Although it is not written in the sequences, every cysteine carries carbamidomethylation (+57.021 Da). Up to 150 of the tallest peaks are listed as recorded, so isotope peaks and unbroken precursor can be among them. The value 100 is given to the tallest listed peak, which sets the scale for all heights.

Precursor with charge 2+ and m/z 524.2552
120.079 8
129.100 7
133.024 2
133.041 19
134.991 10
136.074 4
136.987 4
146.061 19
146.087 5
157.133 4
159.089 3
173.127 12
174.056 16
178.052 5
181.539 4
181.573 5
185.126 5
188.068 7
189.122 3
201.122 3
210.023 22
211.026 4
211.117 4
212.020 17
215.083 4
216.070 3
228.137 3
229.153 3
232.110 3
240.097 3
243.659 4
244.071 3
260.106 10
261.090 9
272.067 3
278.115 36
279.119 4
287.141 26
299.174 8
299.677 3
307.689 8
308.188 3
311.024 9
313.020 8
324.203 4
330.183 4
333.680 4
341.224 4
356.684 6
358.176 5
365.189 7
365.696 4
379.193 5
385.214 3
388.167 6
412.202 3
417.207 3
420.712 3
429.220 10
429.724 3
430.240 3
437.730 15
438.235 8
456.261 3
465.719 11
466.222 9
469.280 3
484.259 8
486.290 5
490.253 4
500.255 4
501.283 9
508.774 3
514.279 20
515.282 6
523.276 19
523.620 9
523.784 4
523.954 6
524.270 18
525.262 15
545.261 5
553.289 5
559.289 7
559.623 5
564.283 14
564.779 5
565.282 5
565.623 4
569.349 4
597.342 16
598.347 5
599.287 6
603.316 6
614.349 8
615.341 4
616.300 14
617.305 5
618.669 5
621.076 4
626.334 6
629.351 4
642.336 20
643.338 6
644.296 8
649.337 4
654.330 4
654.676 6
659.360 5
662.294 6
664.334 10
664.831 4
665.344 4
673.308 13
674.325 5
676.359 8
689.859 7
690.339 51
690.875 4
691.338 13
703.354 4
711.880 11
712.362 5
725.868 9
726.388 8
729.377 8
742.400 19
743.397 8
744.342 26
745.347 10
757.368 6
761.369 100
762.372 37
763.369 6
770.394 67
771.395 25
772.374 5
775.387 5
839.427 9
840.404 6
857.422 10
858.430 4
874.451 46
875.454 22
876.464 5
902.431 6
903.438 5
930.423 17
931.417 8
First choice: [Acetyl]-MIARQQCV 99%
Modified residues: acetylation on the N-terminus | Calculated mass: 1046.5001 Da | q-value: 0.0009 | Taxon: Homo sapiens | Order taken from the database: none
Fragment ions: 278.115 (y2) | 761.369 (y6) | 874.451 (y7) | 437.730 (y7^2) | 174.056 (b1) | 287.141 (b2) | 358.176 (b3) | 514.279 (b4) | 642.336 (b5) | 770.394 (b6) | 930.423 (b7) | 465.719 (b7^2) | 260.106 (y2-H2O) | 673.308 (y5-NH3) | 744.342 (y6-NH3) | 857.422 (y7-NH3) | 429.220 (y7-NH3^2) | 146.061 (a1) | 330.183 (a3) | 742.400 (a6) | 902.431 (a7) | 157.133 (internal-IA-CO) | 185.126 (internal-IA) | 484.259 (internal-ARQQ) | 133.041 (C(cam) immonium) | 279.119 (y2 13C) | 429.724 (y7-NH3^2 13C) | 438.235 (y7^2 13C) | 466.222 (b7^2 13C) | 515.282 (b4 13C) | 643.338 (b5 13C) | 743.397 (a6 13C) | 745.347 (y6-NH3 13C) | 762.372 (y6 13C) | 763.369 (y6 13C2) | 771.395 (b6 13C) | 858.430 (y7-NH3 13C) | 875.454 (y7 13C) | 876.464 (y7 13C2) | 903.438 (a7 13C)

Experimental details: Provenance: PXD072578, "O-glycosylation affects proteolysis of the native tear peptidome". Source species: Homo sapiens. The sample: material: tear fluid; extract: endogenous peptides (10 kDa filtrate). The analysis was done without digesting the sample with a protease. Spectra were acquired by HCD fragmentation; the instrument was Orbitrap Eclipse.